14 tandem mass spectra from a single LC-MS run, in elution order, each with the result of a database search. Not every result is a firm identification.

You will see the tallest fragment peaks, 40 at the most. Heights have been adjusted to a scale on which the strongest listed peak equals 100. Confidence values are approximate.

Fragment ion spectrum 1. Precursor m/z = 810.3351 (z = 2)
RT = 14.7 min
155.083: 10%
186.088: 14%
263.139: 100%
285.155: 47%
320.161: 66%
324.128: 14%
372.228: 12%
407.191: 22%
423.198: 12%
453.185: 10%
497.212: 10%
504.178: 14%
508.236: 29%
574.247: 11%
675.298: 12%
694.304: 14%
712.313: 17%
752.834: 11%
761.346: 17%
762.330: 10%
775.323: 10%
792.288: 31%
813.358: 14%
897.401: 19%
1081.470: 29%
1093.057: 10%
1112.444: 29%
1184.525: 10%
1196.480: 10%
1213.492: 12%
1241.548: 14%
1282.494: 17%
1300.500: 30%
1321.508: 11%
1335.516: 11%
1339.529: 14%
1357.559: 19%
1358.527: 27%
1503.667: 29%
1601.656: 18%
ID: NAVSS(ph)PSSSSQTSGPF (0.80); alternatively NAVS(ph)SPSSSSQTSGPF (0.05); alternatively NAVSSPS(ph)SSSQTSGPF (0.05)
Too few site-determining ions to place the modification firmly.
Ion assignments (top candidate):
155.083: 10% (GP internal)
186.088: 14% (b2)
263.139: 100% (y2)
285.155: 47% (b3)
320.161: 66% (y3)
324.128: 14% (none)
372.228: 12% (none)
407.191: 22% (y4)
423.198: 12% (none)
453.185: 10% (none)
497.212: 10% (none)
504.178: 14% (none)
508.236: 29% (y5)
574.247: 11% (PSSSSQ internal)
675.298: 12% (none)
694.304: 14% (none)
712.313: 17% (b8-98)
752.834: 11% (none)
761.346: 17% (prec-98(2+))
762.330: 10% (none)
775.323: 10% (none)
792.288: 31% (b8-18)
813.358: 14% (none)
897.401: 19% (y9)
1081.470: 29% (y11)
1093.057: 10% (none)
1112.444: 29% (b11)
1184.525: 10% (none)
1196.480: 10% (none)
1213.492: 12% (b12)
1241.548: 14% (none)
1282.494: 17% (b13-18)
1300.500: 30% (b13)
1321.508: 11% (none)
1335.516: 11% (y13)
1339.529: 14% (b14-18)
1357.559: 19% (none)
1358.527: 27% (none)
1503.667: 29% (none)
1601.656: 18% (none)

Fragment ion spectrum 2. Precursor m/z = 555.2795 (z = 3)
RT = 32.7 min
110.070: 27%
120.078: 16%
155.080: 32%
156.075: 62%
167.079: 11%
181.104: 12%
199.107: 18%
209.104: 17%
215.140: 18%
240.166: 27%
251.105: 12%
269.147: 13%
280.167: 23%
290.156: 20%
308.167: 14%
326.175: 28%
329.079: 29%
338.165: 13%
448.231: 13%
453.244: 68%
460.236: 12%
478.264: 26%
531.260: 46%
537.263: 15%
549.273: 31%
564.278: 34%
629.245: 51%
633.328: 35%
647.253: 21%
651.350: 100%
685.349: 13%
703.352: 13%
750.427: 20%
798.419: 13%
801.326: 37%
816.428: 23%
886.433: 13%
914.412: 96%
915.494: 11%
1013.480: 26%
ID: HAVS(ph)ATPGLVPTPSLH (0.85); alternatively HAVSAT(ph)PGLVPTPSLH (0.15)
Too few site-determining ions to place the modification firmly.
Mods: phosphorylation on S4 | Precursor error: +2.2 ppm | Matched intensity: 67% | Bond coverage: 8 of 15 | Peptide ends: one end was not made by the enzyme | Stretches of unproven order: H1-A2, S4-T6, P7-G8, P11-T12, P13-L15
Ion assignments (top candidate):
110.070: 27% (Imm-H)
120.078: 16% (none)
155.080: 32% (PG internal)
156.075: 62% (y1)
167.079: 11% (none)
181.104: 12% (none)
199.107: 18% (TP internal)
209.104: 17% (b2)
215.140: 18% (none)
240.166: 27% (none)
251.105: 12% (none)
269.147: 13% (none)
280.167: 23% (none)
290.156: 20% (b3-18)
308.167: 14% (b3)
326.175: 28% (y6(2+))
329.079: 29% (none)
338.165: 13% (none)
448.231: 13% (b5-98)
453.244: 68% (y4)
460.236: 12% (none)
478.264: 26% (none)
531.260: 46% (none)
537.263: 15% (none)
549.273: 31% (prec-18(3+))
564.278: 34% (none)
629.245: 51% (b6-18)
633.328: 35% (y6-18)
647.253: 21% (b6)
651.350: 100% (y6)
685.349: 13% (none)
703.352: 13% (b8-98)
750.427: 20% (none)
798.419: 13% (none)
801.326: 37% (b8)
816.428: 23% (b9-98)
886.433: 13% (none)
914.412: 96% (b9)
915.494: 11% (b10-98)
1013.480: 26% (b10)

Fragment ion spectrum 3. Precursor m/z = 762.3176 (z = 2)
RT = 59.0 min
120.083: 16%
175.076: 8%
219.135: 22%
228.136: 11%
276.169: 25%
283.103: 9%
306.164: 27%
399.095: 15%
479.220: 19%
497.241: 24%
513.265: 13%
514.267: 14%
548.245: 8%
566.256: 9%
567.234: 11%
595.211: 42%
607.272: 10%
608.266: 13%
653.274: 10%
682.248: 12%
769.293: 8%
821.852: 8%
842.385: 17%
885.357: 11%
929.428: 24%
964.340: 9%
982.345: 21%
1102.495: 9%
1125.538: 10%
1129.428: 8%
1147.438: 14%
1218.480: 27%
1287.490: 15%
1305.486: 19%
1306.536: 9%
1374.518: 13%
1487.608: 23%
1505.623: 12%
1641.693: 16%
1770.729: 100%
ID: SGSS(ph)PVSSGSSFASSL (0.45); alternatively SGS(ph)SPVSSGSSFASSL (0.10); alternatively S(ph)GSSPVSSGSSFASSL (0.10)
Too few site-determining ions to place the modification firmly.
Ion assignments (top candidate):
120.083: 16% (Imm-F)
175.076: 8% (none)
219.135: 22% (y2)
228.136: 11% (none)
276.169: 25% (none)
283.103: 9% (none)
306.164: 27% (y3)
399.095: 15% (b4)
479.220: 19% (none)
497.241: 24% (b6-98)
513.265: 13% (none)
514.267: 14% (none)
548.245: 8% (none)
566.256: 9% (none)
567.234: 11% (none)
595.211: 42% (b6)
607.272: 10% (none)
608.266: 13% (none)
653.274: 10% (none)
682.248: 12% (b7)
769.293: 8% (none)
821.852: 8% (none)
842.385: 17% (y9)
885.357: 11% (none)
929.428: 24% (y10)
964.340: 9% (none)
982.345: 21% (b11-18)
1102.495: 9% (none)
1125.538: 10% (y12)
1129.428: 8% (b12-18)
1147.438: 14% (b12)
1218.480: 27% (b13)
1287.490: 15% (b14-18)
1305.486: 19% (b14)
1306.536: 9% (none)
1374.518: 13% (b15-18)
1487.608: 23% (none)
1505.623: 12% (none)
1641.693: 16% (none)
1770.729: 100% (none)

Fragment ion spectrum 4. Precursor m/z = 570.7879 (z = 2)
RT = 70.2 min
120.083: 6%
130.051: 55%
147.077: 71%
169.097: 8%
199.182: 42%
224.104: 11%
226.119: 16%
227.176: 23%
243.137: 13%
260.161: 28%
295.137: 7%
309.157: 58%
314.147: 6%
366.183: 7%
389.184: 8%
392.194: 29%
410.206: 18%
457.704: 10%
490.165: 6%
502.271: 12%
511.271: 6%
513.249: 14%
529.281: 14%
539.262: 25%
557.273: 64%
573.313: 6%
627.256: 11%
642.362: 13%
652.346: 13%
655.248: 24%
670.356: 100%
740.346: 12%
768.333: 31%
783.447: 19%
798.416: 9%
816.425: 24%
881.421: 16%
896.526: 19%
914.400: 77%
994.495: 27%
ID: IIPAGTT(ph)FLQ (0.30); alternatively IIPAGT(ph)TFLQ (0.30)
Too few site-determining ions to place the modification firmly.
Ion assignments (top candidate):
120.083: 6% (Imm-F)
130.051: 55% (y1-17)
147.077: 71% (y1)
169.097: 8% (PA internal)
199.182: 42% (a2)
224.104: 11% (none)
226.119: 16% (PAG internal)
227.176: 23% (b2)
243.137: 13% (y2-17)
260.161: 28% (y2)
295.137: 7% (none)
309.157: 58% (none)
314.147: 6% (none)
366.183: 7% (none)
389.184: 8% (none)
392.194: 29% (none)
410.206: 18% (none)
457.704: 10% (none)
490.165: 6% (none)
502.271: 12% (none)
511.271: 6% (none)
513.249: 14% (none)
529.281: 14% (none)
539.262: 25% (none)
557.273: 64% (none)
573.313: 6% (none)
627.256: 11% (none)
642.362: 13% (none)
652.346: 13% (none)
655.248: 24% (PAGTT(ph)F internal)
670.356: 100% (none)
740.346: 12% (none)
768.333: 31% (none)
783.447: 19% (b8-98)
798.416: 9% (none)
816.425: 24% (y8-98)
881.421: 16% (b8)
896.526: 19% (b9-98)
914.400: 77% (y8)
994.495: 27% (b9)

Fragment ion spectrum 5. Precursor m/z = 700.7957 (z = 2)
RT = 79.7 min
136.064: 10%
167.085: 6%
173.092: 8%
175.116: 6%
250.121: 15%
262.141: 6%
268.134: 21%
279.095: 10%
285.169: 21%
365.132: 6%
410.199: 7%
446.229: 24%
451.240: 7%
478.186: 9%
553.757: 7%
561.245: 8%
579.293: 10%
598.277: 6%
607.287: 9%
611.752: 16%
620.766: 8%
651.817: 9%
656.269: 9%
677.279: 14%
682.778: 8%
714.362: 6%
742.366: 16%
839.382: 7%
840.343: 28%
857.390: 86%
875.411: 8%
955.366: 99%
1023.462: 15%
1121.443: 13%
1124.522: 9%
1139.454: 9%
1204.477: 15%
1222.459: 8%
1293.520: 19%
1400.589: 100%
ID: RQPS(ph)GAYDPSTAA (0.99)
Mods: phosphorylation on S4 | Precursor error: -0.1 ppm | Matched intensity: 76% | Bond coverage: 7 of 12 | Peptide ends: one end was not made by the enzyme | Stretches of unproven order: R1-Q2, P3-A6, P9-S10
Ion assignments:
136.064: 10% (none)
167.085: 6% (none)
173.092: 8% (TA internal)
175.116: 6% (none)
250.121: 15% (none)
262.141: 6% (y3)
268.134: 21% (none)
279.095: 10% (none)
285.169: 21% (b2)
365.132: 6% (none)
410.199: 7% (none)
446.229: 24% (y5)
451.240: 7% (b4-98)
478.186: 9% (b8(2+))
553.757: 7% (none)
561.245: 8% (y6)
579.293: 10% (b6-98)
598.277: 6% (none)
607.287: 9% (b12-98(2+))
611.752: 16% (b11-18(2+))
620.766: 8% (b11(2+))
651.817: 9% (prec-98(2+))
656.269: 9% (b12(2+))
677.279: 14% (b6)
682.778: 8% (none)
714.362: 6% (none)
742.366: 16% (b7-98)
839.382: 7% (none)
840.343: 28% (b7)
857.390: 86% (b8-98)
875.411: 8% (none)
955.366: 99% (b8)
1023.462: 15% (none)
1121.443: 13% (b10-18)
1124.522: 9% (none)
1139.454: 9% (b10)
1204.477: 15% (none)
1222.459: 8% (none)
1293.520: 19% (b12-18)
1400.589: 100% (prec)

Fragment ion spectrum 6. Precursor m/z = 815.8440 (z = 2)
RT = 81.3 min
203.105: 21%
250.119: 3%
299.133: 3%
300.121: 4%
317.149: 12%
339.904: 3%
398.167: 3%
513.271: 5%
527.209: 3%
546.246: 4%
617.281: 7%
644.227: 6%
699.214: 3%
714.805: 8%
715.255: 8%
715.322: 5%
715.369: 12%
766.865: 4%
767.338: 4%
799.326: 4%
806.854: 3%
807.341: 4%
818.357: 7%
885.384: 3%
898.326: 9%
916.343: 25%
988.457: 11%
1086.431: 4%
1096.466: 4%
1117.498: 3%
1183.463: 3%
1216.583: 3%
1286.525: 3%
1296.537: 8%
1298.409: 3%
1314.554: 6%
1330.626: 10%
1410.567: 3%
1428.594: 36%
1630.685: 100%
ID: TRSSSS(ph)TEPTSLNPS (0.35)
Ion assignments:
203.105: 21% (y2)
250.119: 3% (none)
299.133: 3% (y3-18)
300.121: 4% (y3-17)
317.149: 12% (y3)
339.904: 3% (none)
398.167: 3% (none)
513.271: 5% (PTSLN internal)
527.209: 3% (none)
546.246: 4% (none)
617.281: 7% (none)
644.227: 6% (none)
699.214: 3% (none)
714.805: 8% (b13(2+))
715.255: 8% (none)
715.322: 5% (none)
715.369: 12% (y7)
766.865: 4% (prec-98(2+))
767.338: 4% (none)
799.326: 4% (none)
806.854: 3% (prec-18(2+))
807.341: 4% (prec-17(2+))
818.357: 7% (b8-98)
885.384: 3% (none)
898.326: 9% (b8-18)
916.343: 25% (b8)
988.457: 11% (none)
1086.431: 4% (none)
1096.466: 4% (none)
1117.498: 3% (none)
1183.463: 3% (b11-18)
1216.583: 3% (b12-98)
1286.525: 3% (y12)
1296.537: 8% (b12-18)
1298.409: 3% (none)
1314.554: 6% (b12)
1330.626: 10% (b13-98)
1410.567: 3% (b13-18)
1428.594: 36% (b13)
1630.685: 100% (none)

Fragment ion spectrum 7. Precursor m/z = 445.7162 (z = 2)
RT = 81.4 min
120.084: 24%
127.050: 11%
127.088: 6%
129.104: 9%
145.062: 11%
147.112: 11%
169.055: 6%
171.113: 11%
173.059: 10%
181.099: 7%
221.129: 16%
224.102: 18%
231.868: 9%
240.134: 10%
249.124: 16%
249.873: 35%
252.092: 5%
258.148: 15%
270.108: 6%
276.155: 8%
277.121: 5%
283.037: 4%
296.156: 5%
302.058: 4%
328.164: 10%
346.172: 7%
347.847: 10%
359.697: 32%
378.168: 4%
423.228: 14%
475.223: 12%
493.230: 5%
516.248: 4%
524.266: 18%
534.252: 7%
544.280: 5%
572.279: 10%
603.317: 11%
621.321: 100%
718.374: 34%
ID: DGPPTFEK (0.99)
Mods: none | Precursor error: -0.3 ppm | Matched intensity: 57% | Bond coverage: 6 of 7 | Stretches of unproven order: D1-G2
Ion assignments:
120.084: 24% (none)
127.050: 11% (none)
127.088: 6% (none)
129.104: 9% (none)
145.062: 11% (a2)
147.112: 11% (y1)
169.055: 6% (none)
171.113: 11% (none)
173.059: 10% (none)
181.099: 7% (none)
221.129: 16% (TF-28 internal)
224.102: 18% (none)
231.868: 9% (none)
240.134: 10% (none)
249.124: 16% (TF internal)
249.873: 35% (none)
252.092: 5% (none)
258.148: 15% (y2-18)
270.108: 6% (b3)
276.155: 8% (y2)
277.121: 5% (none)
283.037: 4% (none)
296.156: 5% (none)
302.058: 4% (none)
328.164: 10% (PTF-18 internal)
346.172: 7% (PTF internal)
347.847: 10% (none)
359.697: 32% (y6(2+))
378.168: 4% (none)
423.228: 14% (y3)
475.223: 12% (none)
493.230: 5% (none)
516.248: 4% (none)
524.266: 18% (y4)
534.252: 7% (none)
544.280: 5% (none)
572.279: 10% (none)
603.317: 11% (y5-18)
621.321: 100% (y5)
718.374: 34% (y6)

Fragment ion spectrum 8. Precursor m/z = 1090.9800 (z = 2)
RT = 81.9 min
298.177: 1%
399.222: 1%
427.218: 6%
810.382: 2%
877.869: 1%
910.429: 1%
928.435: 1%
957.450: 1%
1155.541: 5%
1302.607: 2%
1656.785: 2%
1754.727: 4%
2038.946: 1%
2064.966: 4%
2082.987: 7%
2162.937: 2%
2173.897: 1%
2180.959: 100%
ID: PSLEPSTS(ph)FPTFGSYAGNNK (0.40); alternatively PSLEPS(ph)TSFPTFGSYAGNNK (0.30); alternatively PSLEPST(ph)SFPTFGSYAGNNK (0.15)
Too few site-determining ions to place the modification firmly.
Ion assignments (top candidate):
298.177: 1% (b3)
399.222: 1% (a4)
427.218: 6% (b4)
810.382: 2% (y8)
877.869: 1% (y16(2+))
910.429: 1% (none)
928.435: 1% (b9-98)
957.450: 1% (y9)
1155.541: 5% (y11)
1302.607: 2% (y12)
1656.785: 2% (y16-98)
1754.727: 4% (y16)
2038.946: 1% (none)
2064.966: 4% (none)
2082.987: 7% (none)
2162.937: 2% (none)
2173.897: 1% (none)
2180.959: 100% (prec)

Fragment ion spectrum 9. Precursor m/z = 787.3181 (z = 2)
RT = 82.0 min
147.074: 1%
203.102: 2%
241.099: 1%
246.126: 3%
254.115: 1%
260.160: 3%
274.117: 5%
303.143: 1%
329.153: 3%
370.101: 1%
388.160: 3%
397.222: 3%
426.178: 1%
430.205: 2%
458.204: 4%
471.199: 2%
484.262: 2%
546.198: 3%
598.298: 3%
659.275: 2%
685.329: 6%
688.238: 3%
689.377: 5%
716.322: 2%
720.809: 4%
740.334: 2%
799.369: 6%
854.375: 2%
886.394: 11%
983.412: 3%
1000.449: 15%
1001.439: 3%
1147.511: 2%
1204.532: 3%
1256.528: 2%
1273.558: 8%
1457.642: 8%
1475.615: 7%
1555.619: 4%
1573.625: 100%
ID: TTS(ph)GFNSNSNSHLQ (0.95)
Mods: phosphorylation on S3 | Precursor error: +0.7 ppm | Matched intensity: 69% | Bond coverage: 11 of 13 | Peptide ends: one end was not made by the enzyme | Stretches of unproven order: N10-S11
Ion assignments:
147.074: 1% (y1)
203.102: 2% (b2)
241.099: 1% (none)
246.126: 3% (none)
254.115: 1% (none)
260.160: 3% (y2)
274.117: 5% (none)
303.143: 1% (none)
329.153: 3% (none)
370.101: 1% (b3)
388.160: 3% (none)
397.222: 3% (y3)
426.178: 1% (none)
430.205: 2% (none)
458.204: 4% (none)
471.199: 2% (none)
484.262: 2% (none)
546.198: 3% (none)
598.298: 3% (y5)
659.275: 2% (none)
685.329: 6% (y6)
688.238: 3% (b6)
689.377: 5% (none)
716.322: 2% (none)
720.809: 4% (none)
740.334: 2% (none)
799.369: 6% (y7)
854.375: 2% (none)
886.394: 11% (y8)
983.412: 3% (y9-17)
1000.449: 15% (y9)
1001.439: 3% (none)
1147.511: 2% (y10)
1204.532: 3% (y11)
1256.528: 2% (none)
1273.558: 8% (y12-98)
1457.642: 8% (none)
1475.615: 7% (none)
1555.619: 4% (none)
1573.625: 100% (prec)

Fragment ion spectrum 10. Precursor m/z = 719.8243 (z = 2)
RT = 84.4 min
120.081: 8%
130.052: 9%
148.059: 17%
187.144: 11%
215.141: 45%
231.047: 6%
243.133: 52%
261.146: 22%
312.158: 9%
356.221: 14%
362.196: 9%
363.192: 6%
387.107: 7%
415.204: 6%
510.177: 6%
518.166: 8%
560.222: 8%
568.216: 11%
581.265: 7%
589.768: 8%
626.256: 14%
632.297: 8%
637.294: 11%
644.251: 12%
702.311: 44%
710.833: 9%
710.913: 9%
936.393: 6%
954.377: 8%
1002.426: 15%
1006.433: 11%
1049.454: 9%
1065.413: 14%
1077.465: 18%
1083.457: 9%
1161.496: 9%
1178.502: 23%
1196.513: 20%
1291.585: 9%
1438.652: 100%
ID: IEIEC(gsh)IATLE (0.85)
Mods: glutathionylation on C5 | Precursor error: -1.9 ppm | Matched intensity: 47% | Bond coverage: 7 of 9 | Stretches of unproven order: I1-E2, C5-I6
Ion assignments:
120.081: 8% (none)
130.052: 9% (y1-18)
148.059: 17% (y1)
187.144: 11% (none)
215.141: 45% (a2)
231.047: 6% (none)
243.133: 52% (b2)
261.146: 22% (y2)
312.158: 9% (none)
356.221: 14% (b3)
362.196: 9% (y3)
363.192: 6% (none)
387.107: 7% (none)
415.204: 6% (none)
510.177: 6% (none)
518.166: 8% (none)
560.222: 8% (none)
568.216: 11% (none)
581.265: 7% (none)
589.768: 8% (none)
626.256: 14% (none)
632.297: 8% (none)
637.294: 11% (none)
644.251: 12% (none)
702.311: 44% (none)
710.833: 9% (prec-18(2+))
710.913: 9% (none)
936.393: 6% (y6-18)
954.377: 8% (y6)
1002.426: 15% (none)
1006.433: 11% (b6)
1049.454: 9% (a7)
1065.413: 14% (y7-18)
1077.465: 18% (b7)
1083.457: 9% (none)
1161.496: 9% (none)
1178.502: 23% (b8)
1196.513: 20% (y8)
1291.585: 9% (b9)
1438.652: 100% (none)

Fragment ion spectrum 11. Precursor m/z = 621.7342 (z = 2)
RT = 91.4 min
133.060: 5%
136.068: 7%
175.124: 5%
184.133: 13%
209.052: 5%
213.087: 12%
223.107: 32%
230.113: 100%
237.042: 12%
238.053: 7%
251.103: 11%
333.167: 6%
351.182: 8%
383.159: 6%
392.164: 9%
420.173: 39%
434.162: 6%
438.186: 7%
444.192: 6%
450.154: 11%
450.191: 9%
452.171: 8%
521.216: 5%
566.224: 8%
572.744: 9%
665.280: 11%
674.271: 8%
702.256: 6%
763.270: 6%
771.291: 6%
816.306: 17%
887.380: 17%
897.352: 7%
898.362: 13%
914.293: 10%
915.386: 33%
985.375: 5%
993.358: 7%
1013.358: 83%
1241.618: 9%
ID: SYS(ph)NMHNVPN (0.95)
Mods: phosphorylation on S3 | Precursor error: +0.2 ppm | Matched intensity: 56% | Bond coverage: 4 of 9 | Peptide ends: one end was not made by the enzyme | Stretches of unproven order: S1-Y2, S3-N7
Ion assignments:
133.060: 5% (y1)
136.068: 7% (none)
175.124: 5% (none)
184.133: 13% (none)
209.052: 5% (none)
213.087: 12% (y2-17)
223.107: 32% (a2)
230.113: 100% (y2)
237.042: 12% (none)
238.053: 7% (none)
251.103: 11% (b2)
333.167: 6% (none)
351.182: 8% (none)
383.159: 6% (none)
392.164: 9% (none)
420.173: 39% (none)
434.162: 6% (b4-98)
438.186: 7% (none)
444.192: 6% (none)
450.154: 11% (none)
450.191: 9% (none)
452.171: 8% (none)
521.216: 5% (none)
566.224: 8% (none)
572.744: 9% (prec-98(2+))
665.280: 11% (none)
674.271: 8% (none)
702.256: 6% (b6-98)
763.270: 6% (none)
771.291: 6% (none)
816.306: 17% (b7-98)
887.380: 17% (none)
897.352: 7% (none)
898.362: 13% (none)
914.293: 10% (b7)
915.386: 33% (b8-98)
985.375: 5% (none)
993.358: 7% (none)
1013.358: 83% (b8)
1241.618: 9% (none)

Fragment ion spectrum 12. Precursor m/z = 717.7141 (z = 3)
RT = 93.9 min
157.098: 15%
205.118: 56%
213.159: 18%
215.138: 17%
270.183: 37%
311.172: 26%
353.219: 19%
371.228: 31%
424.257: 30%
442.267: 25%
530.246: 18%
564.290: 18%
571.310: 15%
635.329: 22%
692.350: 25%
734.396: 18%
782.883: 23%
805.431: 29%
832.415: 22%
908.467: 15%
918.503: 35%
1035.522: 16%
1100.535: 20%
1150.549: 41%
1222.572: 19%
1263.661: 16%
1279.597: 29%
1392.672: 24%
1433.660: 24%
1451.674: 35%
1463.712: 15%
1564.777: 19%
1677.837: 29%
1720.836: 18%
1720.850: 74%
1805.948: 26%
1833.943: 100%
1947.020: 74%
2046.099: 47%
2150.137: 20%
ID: GVITAEDTELAVQHGAAGIIVS (0.99)
Mods: none | Precursor error: -0.7 ppm | Matched intensity: 55% | Bond coverage: 11 of 21 | Peptide ends: one end was not made by the enzyme | Stretches of unproven order: G1-V2, D7-A11, V12-A17
Ion assignments:
157.098: 15% (b2)
205.118: 56% (y2)
213.159: 18% (VI internal)
215.138: 17% (IT internal)
270.183: 37% (b3)
311.172: 26% (none)
353.219: 19% (b4-18)
371.228: 31% (b4)
424.257: 30% (b5-18)
442.267: 25% (b5)
530.246: 18% (none)
564.290: 18% (none)
571.310: 15% (b6)
635.329: 22% (none)
692.350: 25% (none)
734.396: 18% (none)
782.883: 23% (none)
805.431: 29% (none)
832.415: 22% (b17(2+))
908.467: 15% (b19-18(2+))
918.503: 35% (none)
1035.522: 16% (none)
1100.535: 20% (b11)
1150.549: 41% (none)
1222.572: 19% (none)
1263.661: 16% (none)
1279.597: 29% (none)
1392.672: 24% (none)
1433.660: 24% (none)
1451.674: 35% (none)
1463.712: 15% (none)
1564.777: 19% (none)
1677.837: 29% (none)
1720.836: 18% (none)
1720.850: 74% (b18)
1805.948: 26% (a19)
1833.943: 100% (b19)
1947.020: 74% (b20)
2046.099: 47% (b21)
2150.137: 20% (none)

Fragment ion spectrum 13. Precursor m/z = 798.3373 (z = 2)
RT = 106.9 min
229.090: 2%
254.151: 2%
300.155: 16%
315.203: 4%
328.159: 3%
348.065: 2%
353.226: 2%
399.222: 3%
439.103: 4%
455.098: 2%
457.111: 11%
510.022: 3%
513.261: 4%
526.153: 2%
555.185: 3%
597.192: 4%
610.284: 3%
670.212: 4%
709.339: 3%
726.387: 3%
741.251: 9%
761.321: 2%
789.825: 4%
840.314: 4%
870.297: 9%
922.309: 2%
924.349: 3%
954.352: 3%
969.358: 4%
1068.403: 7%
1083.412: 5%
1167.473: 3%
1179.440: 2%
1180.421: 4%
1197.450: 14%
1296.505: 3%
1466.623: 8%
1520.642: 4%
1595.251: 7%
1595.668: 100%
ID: ADLVNNVADC(gsh)EK (0.35)
Ion assignments:
229.090: 2% (none)
254.151: 2% (none)
300.155: 16% (b3)
315.203: 4% (none)
328.159: 3% (VNN internal)
348.065: 2% (none)
353.226: 2% (none)
399.222: 3% (b4)
439.103: 4% (none)
455.098: 2% (none)
457.111: 11% (none)
510.022: 3% (none)
513.261: 4% (b5)
526.153: 2% (none)
555.185: 3% (none)
597.192: 4% (none)
610.284: 3% (b6-17)
670.212: 4% (none)
709.339: 3% (b7-17)
726.387: 3% (b7)
741.251: 9% (none)
761.321: 2% (none)
789.825: 4% (prec-17(2+))
840.314: 4% (none)
870.297: 9% (y5)
922.309: 2% (none)
924.349: 3% (none)
954.352: 3% (none)
969.358: 4% (y6)
1068.403: 7% (none)
1083.412: 5% (y7)
1167.473: 3% (none)
1179.440: 2% (y8-18)
1180.421: 4% (y8-17)
1197.450: 14% (y8)
1296.505: 3% (y9)
1466.623: 8% (none)
1520.642: 4% (none)
1595.251: 7% (none)
1595.668: 100% (prec)

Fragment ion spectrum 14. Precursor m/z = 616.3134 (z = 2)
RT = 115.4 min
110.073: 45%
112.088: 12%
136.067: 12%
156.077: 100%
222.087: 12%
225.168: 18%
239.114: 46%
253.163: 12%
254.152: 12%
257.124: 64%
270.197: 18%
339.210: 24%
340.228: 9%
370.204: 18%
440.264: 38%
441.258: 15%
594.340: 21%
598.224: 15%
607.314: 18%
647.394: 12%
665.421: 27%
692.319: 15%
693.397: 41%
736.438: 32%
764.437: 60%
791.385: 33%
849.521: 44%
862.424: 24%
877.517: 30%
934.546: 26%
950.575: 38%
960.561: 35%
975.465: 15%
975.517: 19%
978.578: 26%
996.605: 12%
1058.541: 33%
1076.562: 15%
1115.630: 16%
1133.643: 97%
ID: RLST(ph)PGVALTH (0.50); alternatively RLS(ph)TPGVALTH (0.45)
Too few site-determining ions to place the modification firmly.
Ion assignments (top candidate):
110.073: 45% (Imm-H)
112.088: 12% (Imm-R-17)
136.067: 12% (none)
156.077: 100% (y1)
222.087: 12% (none)
225.168: 18% (none)
239.114: 46% (y2-18)
253.163: 12% (b2-17)
254.152: 12% (PGV internal)
257.124: 64% (y2)
270.197: 18% (b2)
339.210: 24% (b3-18)
340.228: 9% (none)
370.204: 18% (y3)
440.264: 38% (b4-98)
441.258: 15% (none)
594.340: 21% (b6-98)
598.224: 15% (none)
607.314: 18% (prec-18(2+))
647.394: 12% (none)
665.421: 27% (none)
692.319: 15% (b6)
693.397: 41% (b7-98)
736.438: 32% (none)
764.437: 60% (b8-98)
791.385: 33% (b7)
849.521: 44% (none)
862.424: 24% (b8)
877.517: 30% (b9-98)
934.546: 26% (none)
950.575: 38% (none)
960.561: 35% (none)
975.465: 15% (none)
975.517: 19% (b9)
978.578: 26% (b10-98)
996.605: 12% (none)
1058.541: 33% (b10-18)
1076.562: 15% (b10)
1115.630: 16% (none)
1133.643: 97% (none)

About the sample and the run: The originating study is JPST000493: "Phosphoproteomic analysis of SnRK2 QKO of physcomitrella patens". The proteins underwent trypsin digestion. Data acquired on TripleTOF 5600.